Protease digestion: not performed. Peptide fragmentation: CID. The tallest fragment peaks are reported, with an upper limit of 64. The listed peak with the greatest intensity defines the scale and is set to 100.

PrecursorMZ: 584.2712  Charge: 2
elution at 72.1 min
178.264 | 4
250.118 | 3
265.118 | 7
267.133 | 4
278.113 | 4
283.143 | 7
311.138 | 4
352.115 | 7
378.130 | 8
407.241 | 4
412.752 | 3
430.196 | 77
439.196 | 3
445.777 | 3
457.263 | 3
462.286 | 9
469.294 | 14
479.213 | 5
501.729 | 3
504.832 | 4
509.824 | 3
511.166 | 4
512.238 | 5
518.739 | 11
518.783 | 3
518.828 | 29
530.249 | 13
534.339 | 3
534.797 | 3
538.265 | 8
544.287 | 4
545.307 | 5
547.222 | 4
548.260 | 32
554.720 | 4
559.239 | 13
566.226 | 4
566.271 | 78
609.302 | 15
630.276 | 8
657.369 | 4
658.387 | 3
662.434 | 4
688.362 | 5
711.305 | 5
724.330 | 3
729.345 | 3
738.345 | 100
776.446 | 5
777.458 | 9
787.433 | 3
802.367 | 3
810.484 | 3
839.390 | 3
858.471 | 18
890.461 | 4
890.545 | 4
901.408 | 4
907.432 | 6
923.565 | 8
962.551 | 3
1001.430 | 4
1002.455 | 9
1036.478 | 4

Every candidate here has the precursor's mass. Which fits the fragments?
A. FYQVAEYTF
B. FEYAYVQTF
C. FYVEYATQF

Result: A, FYQVAEYTF. Matching the b and y ions to the spectrum gives 12 for A, 3 for B and 2 for C.

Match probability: 99%
Peak annotations: 738.35 = b6, 430.20 = y3, 609.30 = b5, 559.24 = y4, 1002.46 = b8, 538.27 = b4, 630.28 = y5, 283.14 = a2, 265.12 = internal YT, 267.13 = y2, 901.41 = b7, 311.14 = b2, 729.35 = y6, 439.20 = b3, 839.39 = y7-18
Probable co-eluting peptide: FYAELYHII/2 at m/z 584.81, with 545.31 = y4, 658.39 = y5, 787.43 = y6, 858.47 = y7